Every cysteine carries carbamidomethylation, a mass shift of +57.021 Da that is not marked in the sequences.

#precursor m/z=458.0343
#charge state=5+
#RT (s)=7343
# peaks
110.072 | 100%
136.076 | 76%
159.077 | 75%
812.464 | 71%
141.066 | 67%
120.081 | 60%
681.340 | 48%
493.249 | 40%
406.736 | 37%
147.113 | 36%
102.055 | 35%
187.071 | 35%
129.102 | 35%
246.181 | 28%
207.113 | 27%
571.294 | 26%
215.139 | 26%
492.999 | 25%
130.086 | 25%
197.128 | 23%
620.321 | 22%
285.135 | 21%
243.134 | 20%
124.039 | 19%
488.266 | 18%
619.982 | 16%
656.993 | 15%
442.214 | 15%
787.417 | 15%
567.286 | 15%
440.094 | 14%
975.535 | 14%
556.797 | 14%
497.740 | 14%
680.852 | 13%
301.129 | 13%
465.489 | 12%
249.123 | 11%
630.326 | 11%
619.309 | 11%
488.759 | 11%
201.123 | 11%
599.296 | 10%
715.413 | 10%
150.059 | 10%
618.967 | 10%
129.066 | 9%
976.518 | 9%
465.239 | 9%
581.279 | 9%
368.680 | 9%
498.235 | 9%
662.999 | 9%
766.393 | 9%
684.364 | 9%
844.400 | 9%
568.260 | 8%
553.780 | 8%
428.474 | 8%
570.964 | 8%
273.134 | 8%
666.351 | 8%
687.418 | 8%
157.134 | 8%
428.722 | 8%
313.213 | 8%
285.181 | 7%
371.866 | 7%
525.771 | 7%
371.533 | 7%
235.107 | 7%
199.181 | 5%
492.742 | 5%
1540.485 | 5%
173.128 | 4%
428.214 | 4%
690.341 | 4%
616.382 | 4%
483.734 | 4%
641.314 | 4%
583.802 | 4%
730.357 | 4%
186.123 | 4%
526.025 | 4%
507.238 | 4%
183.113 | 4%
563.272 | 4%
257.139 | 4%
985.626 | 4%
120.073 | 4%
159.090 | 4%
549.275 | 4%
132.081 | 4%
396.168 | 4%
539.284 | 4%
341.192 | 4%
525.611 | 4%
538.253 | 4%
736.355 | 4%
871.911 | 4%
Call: GEIEFHNVTFHYPSRPEVK - 99%
Molecular formula: C105H152N28O30; Calculated mass: 2285.1229 Da; Intensity explained: 58%; Bonds covered: 13 of 18; From protein: Bile salt export pump (ABCB11, O95342); Residues: 418-436; Protein's organism: Homo sapiens; Neutral mass: 2285.135 Da
Ion assignments:
102.055: E immonium
110.072: H immonium
120.081: F immonium
129.102: y1-H2O
130.086: y1-NH3
136.076: Y immonium
147.113: y1
159.077: a2
173.128: internal-VT-CO
183.113: internal-VT-H2O
187.071: b2
201.123: internal-VT
215.139: internal-EI-CO
243.134: internal-EI
246.181: y2
249.123: internal-TF
257.139: internal-FH-CO
273.134: internal-HY-CO
285.135: internal-FH
301.129: internal-HY
341.192: internal-PSR
371.533: y9^3
371.866: y9^3 isotope
406.736: y7^2
488.266: y8^2
556.797: y9^2
567.286: internal-PSRPE
570.964: y14^3
619.982: y15^3
620.321: y15^3 isotope
630.326: y10^2
662.999: y16^3
680.852: y11^2
715.413: y6
787.417: y13^2
812.464: y7
975.535: y8

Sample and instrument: Derived from Homo sapiens. Recorded for this sample: method: Q Exactive, LC-MS/MS. Enzymatic digestion was performed using trypsin. Tandem mass spectra were obtained by HCD.